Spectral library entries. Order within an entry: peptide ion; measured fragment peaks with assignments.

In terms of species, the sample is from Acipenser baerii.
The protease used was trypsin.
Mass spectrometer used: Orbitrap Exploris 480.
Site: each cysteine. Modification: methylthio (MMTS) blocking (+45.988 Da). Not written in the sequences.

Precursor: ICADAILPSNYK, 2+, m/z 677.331
```text
	(1674.783 7)
	(1447.662 5)
	(1240.562 10) [y11]
	(1091.574 17) [y10]
	(1075.506 8)
	(1020.534 13) [y9]
	(922.469 3)
	(905.506 14) [y8]
	(856.500 6)
	(834.473 14) [y7]
	(721.388 41) [y6]
	(659.300 7)
	(608.304 100) [y5]
	(531.203 16)
	(520.190 12) [b5]
	(503.210 10)
	(492.194 7) [a5]
	(462.198 8) [internal-PSNY]
	(460.169 18)
	(449.151 7) [b4]
	(434.209 6)
	(432.178 11)
	(424.220 7) [y3]
	(407.113 24)
	(404.042 6)
	(380.194 7)
	(371.193 6) [internal-ADAI]
	(361.097 16)
	(336.066 13) [internal-CAD]
	(317.218 3)
	(310.174 5) [y2]
	(306.056 3)
	(285.227 4)
	(281.124 5)
	(274.141 8)
	(263.086 20) [b2]
	(258.108 8) [internal-ADA]
	(256.127 30)
	(251.122 7)
	(249.072 2)
	(237.035 14)
	(235.093 33) [a2]
	(228.133 4)
	(221.051 8)
	(215.138 4)
	(212.104 5)
	(209.042 6)
	(200.138 4)
	(193.062 3)
	(187.109 18)
	(185.127 3) [internal-AI]
	(183.120 7)
	(175.096 10)
	(173.107 3)
	(171.111 4)
	(159.104 5)
	(157.108 5)
	(155.081 2)
	(147.106 9)
	(136.075 3) [Imm-Y]
	(129.101 9) [y1-H2O]
	(122.009 4)
	(120.080 4)
	(110.071 4)
	(104.052 3)
```
Probability correct: 99%

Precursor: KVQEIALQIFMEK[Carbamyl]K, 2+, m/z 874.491
```text
	(1730.947 33)
	(1728.846 11)
	(1704.975 100)
	(1576.882 7)
	(1520.822 6) [y12]
	(1503.760 11) [y12-NH3]
	(1477.825 20)
	(1459.799 15)
	(1430.781 16) [b12]
	(1375.700 14)
	(1349.761 19)
	(1347.658 12)
	(1301.744 10) [b11]
	(1263.716 11) [y10]
	(1246.650 19)
	(1220.710 20)
	(1170.678 11) [b10]
	(1150.624 22) [y9]
	(1133.594 21) [y9-NH3]
	(1107.623 40)
	(1079.597 12) [y8]
	(1036.591 21)
	(1023.623 23) [b9]
	(949.481 13) [y7-NH3]
	(923.512 15)
	(910.532 22) [b8]
	(795.448 11)
	(782.479 14) [b7]
	(725.368 12) [y5]
	(720.272 10)
	(708.330 15) [y5-NH3]
	(707.328 9)
	(682.362 19)
	(669.389 15) [b6]
	(598.361 21) [b5]
	(578.301 9) [y4]
	(570.362 16) [a5]
	(561.276 6) [y4-NH3]
	(538.286 6)
	(535.293 10)
	(485.274 9) [b4]
	(485.262 8)
	(467.262 6) [b4-H2O]
	(455.779 4) [b8(2+)]
	(447.258 8) [y3]
	(442.230 7) [internal-QEIA]
	(440.250 5)
	(430.231 4) [y3-NH3]
	(422.241 3)
	(412.219 3)
	(408.155 4)
	(404.253 6)
	(397.205 4)
	(373.209 12)
	(371.192 13) [internal-QEI]
	(356.223 12) [b3]
	(338.217 6) [b3-H2O]
	(318.213 13) [y2]
	(313.187 3) [internal-ALQ]
	(311.209 5)
	(301.188 9) [y2-NH3]
	(298.142 3)
	(288.171 6)
	(275.208 13)
	(265.117 5)
	(261.091 4)
	(258.116 18)
	(247.108 3)
	(240.119 9)
	(230.112 4)
	(228.154 15)
	(225.123 3)
	(215.139 9)
	(213.131 5)
	(200.156 7)
	(197.149 11)
	(195.113 8)
	(185.165 4)
	(183.149 7)
	(175.119 8)
	(159.092 7)
	(155.118 3)
	(147.113 18) [y1]
	(136.076 5)
	(129.101 79)
	(127.087 14)
	(120.081 8) [Imm-F]
	(110.071 6)
	(104.053 3) [Imm-M]
	(101.094 14)
```
Probability correct: 90%

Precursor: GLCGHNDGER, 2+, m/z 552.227
```text
	(1103.432 37) [prec]
	(1068.427 5)
	(1046.430 8)
	(973.482 5)
	(971.418 16)
	(933.338 58)
	(933.330 89) [y8]
	(926.500 4)
	(916.311 15)
	(916.307 8) [y8-NH3]
	(909.482 4)
	(908.497 5)
	(898.293 3)
	(871.341 20)
	(862.493 79)
	(853.337 15)
	(848.499 4)
	(840.383 7)
	(819.475 3)
	(800.281 9) [b8]
	(798.445 42)
	(791.408 9)
	(784.334 92) [y7]
	(782.294 21)
	(767.295 4)
	(763.272 10)
	(749.296 9)
	(737.343 6)
	(727.312 47) [y6]
	(727.300 30)
	(721.359 52)
	(713.272 12)
	(676.380 7)
	(652.368 11)
	(612.383 7)
	(603.315 15)
	(598.249 6)
	(590.253 75) [y5]
	(575.329 4)
	(573.245 9)
	(514.189 6) [b5]
	(506.275 6)
	(476.210 16) [y4]
	(440.254 6)
	(431.756 4)
	(400.148 11)
	(355.647 4) [y6-NH3(2+)]
	(351.204 3)
	(344.098 11)
	(333.193 3)
	(326.115 4)
	(287.065 8)
	(282.181 4)
	(275.089 3)
	(265.116 2)
	(263.134 4)
	(260.197 3)
	(259.172 5)
	(257.194 75)
	(252.110 3)
	(249.130 3)
	(242.153 15)
	(240.113 4)
	(237.123 6)
	(233.113 8)
	(226.118 18)
	(223.130 2)
	(214.155 2)
	(211.146 4)
	(209.092 26)
	(201.124 3)
	(198.123 7)
	(195.088 9)
	(192.101 5)
	(184.107 12)
	(178.061 2)
	(175.119 28) [y1]
	(171.113 31) [b2]
	(167.093 5)
	(158.091 6) [y1-NH3]
	(150.067 3)
	(147.113 7)
	(143.118 100) [a2]
	(136.075 20)
	(134.045 3)
	(131.118 16)
	(122.017 23)
	(116.071 2)
	(110.071 44) [Imm-H]
	(104.053 1)
```
Probability correct: 90%

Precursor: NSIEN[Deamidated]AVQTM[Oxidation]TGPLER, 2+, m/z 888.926
```text
	(1462.703 31) [y13]
	(1398.710 37)
	(1333.643 63) [y12]
	(1269.650 38) [y12-CH4SO]
	(1218.619 31) [y11]
	(1208.694 25)
	(1154.619 23) [y11-CH4SO]
	(1147.575 66) [y10]
	(1083.584 55) [y10-CH4SO]
	(1048.511 100) [y9]
	(984.516 60) [y9-CH4SO]
	(920.450 61) [y8]
	(856.452 28) [y8-CH4SO]
	(819.415 17) [y7]
	(672.369 28) [y6]
	(630.276 18) [b6]
	(613.245 18) [b6-NH3]
	(571.320 22) [y5]
	(531.210 7)
	(525.235 11)
	(514.301 18) [y4]
	(389.178 9)
	(315.167 25) [b3]
	(304.163 10) [y2]
	(297.147 30)
	(290.547 6)
	(277.159 6)
	(274.187 7)
	(270.145 7)
	(244.084 6)
	(238.120 6)
	(215.139 5)
	(202.082 31) [b2]
	(175.118 24) [y1]
	(171.112 5) [internal-AV]
	(156.078 7)
	(136.076 14)
	(130.086 6)
	(129.088 18)
	(110.071 9)
	(106.442 5)
	(102.055 11) [Imm-E]
```
Probability correct: 99%